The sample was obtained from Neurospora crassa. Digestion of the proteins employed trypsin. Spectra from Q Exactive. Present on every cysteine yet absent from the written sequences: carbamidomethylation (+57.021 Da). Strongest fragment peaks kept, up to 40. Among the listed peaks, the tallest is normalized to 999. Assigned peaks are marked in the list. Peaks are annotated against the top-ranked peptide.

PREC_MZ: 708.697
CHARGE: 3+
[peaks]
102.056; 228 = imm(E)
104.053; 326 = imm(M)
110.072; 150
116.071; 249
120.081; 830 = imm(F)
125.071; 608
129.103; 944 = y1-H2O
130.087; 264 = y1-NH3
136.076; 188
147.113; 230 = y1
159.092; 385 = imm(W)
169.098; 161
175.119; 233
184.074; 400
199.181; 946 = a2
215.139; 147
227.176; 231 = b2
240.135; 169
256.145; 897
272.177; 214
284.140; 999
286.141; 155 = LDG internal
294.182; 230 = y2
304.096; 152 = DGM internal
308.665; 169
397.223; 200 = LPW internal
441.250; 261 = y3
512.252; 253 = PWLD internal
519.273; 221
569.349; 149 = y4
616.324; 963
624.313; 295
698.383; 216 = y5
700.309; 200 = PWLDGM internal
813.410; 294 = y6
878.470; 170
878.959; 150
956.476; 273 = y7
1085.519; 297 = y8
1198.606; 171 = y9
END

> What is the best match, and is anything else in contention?
LLPWLDGMLEE[Methyl]DEKFFK - good, 85%; else something else - speculative, 15%

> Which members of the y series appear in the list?
y1, y2, y3, y4, y5, y6, y7, y8 and y9.

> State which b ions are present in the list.
b2.

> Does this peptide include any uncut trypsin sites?
Missed sites: 1, after K14.

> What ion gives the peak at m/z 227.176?
Identity of m/z 227.176: b2 - the first 2 residues (LL), charge 1+.